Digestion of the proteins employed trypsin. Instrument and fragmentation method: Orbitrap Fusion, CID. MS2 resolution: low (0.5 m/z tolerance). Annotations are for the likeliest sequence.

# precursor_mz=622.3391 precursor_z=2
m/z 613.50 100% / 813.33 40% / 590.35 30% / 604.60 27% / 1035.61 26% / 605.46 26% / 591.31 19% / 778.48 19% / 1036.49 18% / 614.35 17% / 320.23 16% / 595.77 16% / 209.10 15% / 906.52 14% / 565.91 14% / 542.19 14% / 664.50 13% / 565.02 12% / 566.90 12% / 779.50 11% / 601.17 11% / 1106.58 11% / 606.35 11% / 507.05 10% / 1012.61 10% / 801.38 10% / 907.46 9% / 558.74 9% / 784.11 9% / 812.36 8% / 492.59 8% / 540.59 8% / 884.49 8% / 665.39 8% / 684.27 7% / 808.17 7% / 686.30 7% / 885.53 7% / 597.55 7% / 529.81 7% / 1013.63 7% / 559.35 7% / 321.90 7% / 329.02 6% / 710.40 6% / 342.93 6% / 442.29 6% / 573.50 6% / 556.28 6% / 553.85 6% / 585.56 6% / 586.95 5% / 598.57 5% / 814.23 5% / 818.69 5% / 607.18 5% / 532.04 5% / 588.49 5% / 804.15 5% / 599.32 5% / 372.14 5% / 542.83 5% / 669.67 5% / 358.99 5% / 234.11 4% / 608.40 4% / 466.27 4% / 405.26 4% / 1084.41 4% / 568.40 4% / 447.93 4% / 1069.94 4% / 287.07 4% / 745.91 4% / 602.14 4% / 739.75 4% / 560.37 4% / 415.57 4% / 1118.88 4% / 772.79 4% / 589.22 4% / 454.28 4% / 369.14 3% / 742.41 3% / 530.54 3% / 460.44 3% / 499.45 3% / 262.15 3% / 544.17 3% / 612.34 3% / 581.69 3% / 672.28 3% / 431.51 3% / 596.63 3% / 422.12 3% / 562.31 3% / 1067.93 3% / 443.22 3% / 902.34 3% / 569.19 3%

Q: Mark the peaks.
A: 460.44 y(4), 664.50 y(6) +GF, 778.48 y(7) +N, 906.52 y(8) +K, 1035.61 y(9) +E, 1106.58 y(10) +A, 209.10 b(2) +HA, 466.27 b(4) +EK, 442.29 y(4)-H2O, 590.35 y(5)-NH3, 320.23 b(3)-H2O, 562.31 b(5)-H2O, 613.50 precursor-H2O²⁺, 779.50 y(7)+i, 907.46 y(8)+i, 1036.49 y(9)+i

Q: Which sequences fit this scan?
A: HAEKNGFSVVR
Probability: 0.99
Lower-ranked matches: n/a

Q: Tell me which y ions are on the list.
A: y4, y6, y7, y8, y9 and y10.

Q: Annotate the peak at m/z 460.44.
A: m/z 460.44: y(4), the last 4 residues (SVVR), charge 1+.

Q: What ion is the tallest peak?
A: That's precursor-H2O²⁺ at m/z 613.50, in other words the whole peptide after loss of water.

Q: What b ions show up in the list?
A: b2 and b4.